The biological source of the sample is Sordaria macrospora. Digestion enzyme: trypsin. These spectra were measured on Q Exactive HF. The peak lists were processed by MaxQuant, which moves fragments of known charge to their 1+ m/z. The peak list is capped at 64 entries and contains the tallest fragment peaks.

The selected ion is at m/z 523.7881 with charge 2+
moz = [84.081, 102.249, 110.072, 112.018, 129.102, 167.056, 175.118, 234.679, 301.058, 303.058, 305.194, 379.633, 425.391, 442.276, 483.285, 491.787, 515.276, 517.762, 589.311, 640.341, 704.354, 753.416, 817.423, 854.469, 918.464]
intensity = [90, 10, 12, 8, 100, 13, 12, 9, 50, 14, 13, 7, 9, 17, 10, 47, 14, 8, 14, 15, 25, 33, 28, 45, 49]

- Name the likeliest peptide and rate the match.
  1. KTIDM[Oxidation]PGLR (prob. 99%)

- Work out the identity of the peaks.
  {"84.081": "K-NH3 immonium", "918.464": "y8", "491.787": "precursor-CH4SO++", "854.469": "y8-CH4SO", "817.423": "y7", "442.276": "y4", "640.341": "y6-CH4SO", "515.276": "precursor-NH3++", "589.311": "y5", "175.118": "y1"}

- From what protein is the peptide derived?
  Uncharacterized protein (SMACR_00311, A0A8S9A492), residues 113 to 121.

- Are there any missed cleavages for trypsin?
  Uncut after K1; total 1.